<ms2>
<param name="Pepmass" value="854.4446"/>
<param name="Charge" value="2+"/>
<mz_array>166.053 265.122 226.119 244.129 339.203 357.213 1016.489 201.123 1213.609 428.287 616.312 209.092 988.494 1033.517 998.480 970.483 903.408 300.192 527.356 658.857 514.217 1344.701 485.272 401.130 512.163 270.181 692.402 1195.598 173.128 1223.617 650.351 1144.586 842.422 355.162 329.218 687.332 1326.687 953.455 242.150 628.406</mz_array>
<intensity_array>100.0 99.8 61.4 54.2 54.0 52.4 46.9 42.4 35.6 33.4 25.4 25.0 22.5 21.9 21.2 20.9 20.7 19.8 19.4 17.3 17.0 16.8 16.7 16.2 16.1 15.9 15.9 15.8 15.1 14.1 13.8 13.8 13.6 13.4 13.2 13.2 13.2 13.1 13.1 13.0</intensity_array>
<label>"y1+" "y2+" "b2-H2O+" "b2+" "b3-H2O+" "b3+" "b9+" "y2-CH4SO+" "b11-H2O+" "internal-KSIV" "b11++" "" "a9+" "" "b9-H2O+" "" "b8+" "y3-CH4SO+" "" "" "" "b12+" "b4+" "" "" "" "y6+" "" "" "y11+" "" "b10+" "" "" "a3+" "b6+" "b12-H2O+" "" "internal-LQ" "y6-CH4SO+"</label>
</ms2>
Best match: DKLQSDESIKSIVVM(+15.99)
Conf.: 99%
Monoisotopic mass: 1706.8761 Da
Cleavages seen: 11 of 14
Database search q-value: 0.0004
Source protein: Trifunctional enzyme subunit alpha, mitochondrial (ech-1.2, Q9GYT0)
Location: 95-109
Cleavage: one end was not made by the enzyme
Order not shown by the fragments: D1-K2, S5-D6, E7-S8

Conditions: The sample was sourced from Caenorhabditis elegans. Conditions of this sample: strain: syp-4::ha(ie29); gfp::cosa-1(meIs8); genotype: HA-tagged SYP-4, GFP-tagged COSA-1; material: meiotic nuclei from germline; time: young adult (48 hours after L1); medium: peptone-enriched nematode growth medium with E. coli OP50; treatment: bait: anti-HA antibody (SYP-4::HA); extract: anti-HA immunoprecipitation, in-gel digestion. Digestion enzyme: chymotrypsin.